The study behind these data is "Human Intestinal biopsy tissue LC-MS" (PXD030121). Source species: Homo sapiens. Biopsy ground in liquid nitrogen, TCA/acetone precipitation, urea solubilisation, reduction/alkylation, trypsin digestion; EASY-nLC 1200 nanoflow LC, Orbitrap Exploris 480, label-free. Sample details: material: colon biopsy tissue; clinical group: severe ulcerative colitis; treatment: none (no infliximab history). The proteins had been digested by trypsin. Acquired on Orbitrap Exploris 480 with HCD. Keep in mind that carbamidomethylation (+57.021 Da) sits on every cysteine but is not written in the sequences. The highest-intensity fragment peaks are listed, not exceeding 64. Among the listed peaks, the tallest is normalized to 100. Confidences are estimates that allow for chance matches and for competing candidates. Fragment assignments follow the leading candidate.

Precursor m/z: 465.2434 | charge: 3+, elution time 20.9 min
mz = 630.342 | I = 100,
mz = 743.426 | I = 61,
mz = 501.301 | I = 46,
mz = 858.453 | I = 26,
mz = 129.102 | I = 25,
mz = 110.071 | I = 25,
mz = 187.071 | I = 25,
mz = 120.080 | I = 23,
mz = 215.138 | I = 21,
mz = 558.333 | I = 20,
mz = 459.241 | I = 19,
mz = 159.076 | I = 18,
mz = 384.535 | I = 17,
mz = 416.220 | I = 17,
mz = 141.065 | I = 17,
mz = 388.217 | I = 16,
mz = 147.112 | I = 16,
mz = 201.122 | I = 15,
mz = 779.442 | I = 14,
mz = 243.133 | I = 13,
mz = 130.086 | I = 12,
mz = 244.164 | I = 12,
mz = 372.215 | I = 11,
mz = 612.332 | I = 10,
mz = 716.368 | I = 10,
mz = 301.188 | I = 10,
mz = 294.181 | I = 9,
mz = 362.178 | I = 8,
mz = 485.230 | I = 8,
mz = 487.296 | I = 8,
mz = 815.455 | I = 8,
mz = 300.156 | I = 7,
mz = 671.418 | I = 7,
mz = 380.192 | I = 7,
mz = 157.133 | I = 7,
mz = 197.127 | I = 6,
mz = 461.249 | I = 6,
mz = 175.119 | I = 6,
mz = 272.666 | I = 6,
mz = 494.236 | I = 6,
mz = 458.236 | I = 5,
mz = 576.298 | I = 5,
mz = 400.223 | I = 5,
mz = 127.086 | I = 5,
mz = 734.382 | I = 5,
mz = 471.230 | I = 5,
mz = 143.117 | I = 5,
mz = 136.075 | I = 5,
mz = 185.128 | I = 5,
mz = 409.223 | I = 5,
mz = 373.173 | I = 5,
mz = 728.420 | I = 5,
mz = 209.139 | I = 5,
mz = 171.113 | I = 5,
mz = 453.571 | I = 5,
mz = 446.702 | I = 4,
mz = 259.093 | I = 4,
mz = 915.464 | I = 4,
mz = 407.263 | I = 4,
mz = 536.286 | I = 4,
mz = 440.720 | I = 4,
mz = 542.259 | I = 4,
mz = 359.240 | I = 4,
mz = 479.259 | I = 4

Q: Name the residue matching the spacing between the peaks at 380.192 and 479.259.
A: A difference of 99.067 is observed; it matches valine (V), residue mass 99.068.

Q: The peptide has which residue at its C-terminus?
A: K, lysine.

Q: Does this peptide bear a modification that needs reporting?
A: None to report.

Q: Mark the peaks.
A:
mz,ion
147.112,y1
407.263,y3
272.666,y4^2
716.368,y6
915.464,y8
458.236,y8^2
576.298,y10^2
384.535,y10^3
243.133,b2
380.192,b3
479.259,b4
494.236,b9^2
129.102,y1-H2O
130.086,y1-NH3
362.178,b3-H2O
461.249,b4-H2O
485.230,b9-H2O^2
215.138,a2
459.241,precursor-H2O^3
110.071,Imm-H
120.080,Imm-F

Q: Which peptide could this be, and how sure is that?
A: ELHVAQGDHFIK
Conf.: 99%